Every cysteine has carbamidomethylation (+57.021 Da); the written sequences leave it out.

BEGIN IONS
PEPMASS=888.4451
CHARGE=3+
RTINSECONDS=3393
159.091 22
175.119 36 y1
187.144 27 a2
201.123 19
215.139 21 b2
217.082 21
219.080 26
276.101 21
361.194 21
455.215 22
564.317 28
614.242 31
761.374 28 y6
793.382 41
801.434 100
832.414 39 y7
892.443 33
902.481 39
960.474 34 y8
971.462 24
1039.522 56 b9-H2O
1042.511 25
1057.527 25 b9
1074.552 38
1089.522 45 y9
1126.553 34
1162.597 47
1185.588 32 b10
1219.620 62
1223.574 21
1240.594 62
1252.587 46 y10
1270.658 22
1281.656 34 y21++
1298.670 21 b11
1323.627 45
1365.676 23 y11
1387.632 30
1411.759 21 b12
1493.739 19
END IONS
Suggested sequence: TLTQDRDNIQLLYEQATDEIQR
Probability correct: 99%
Next best: -
Mods: none; Formula: C112H183N33O42; Precursor mass error: -2.4 ppm; Backbone bonds with an ion: 11 of 21; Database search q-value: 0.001

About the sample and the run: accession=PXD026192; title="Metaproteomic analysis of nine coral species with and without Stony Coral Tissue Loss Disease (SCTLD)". Metaproteomic survey of the coral holobiont in nine reef-building coral species sampled as apparently healthy colonies or colonies with Stony Coral Tissue Loss Disease (SCTLD), to find molecular traits of disease progression shared across species. The runs here cover six species. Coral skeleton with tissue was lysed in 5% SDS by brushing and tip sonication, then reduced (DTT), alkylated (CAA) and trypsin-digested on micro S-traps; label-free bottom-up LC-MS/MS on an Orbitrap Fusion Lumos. Sample conditions: organism: Dichocoenia stokesii; material: coral nubbin (tissue with skeleton). The digestion used trypsin. Acquisition instrument: Orbitrap Fusion Lumos.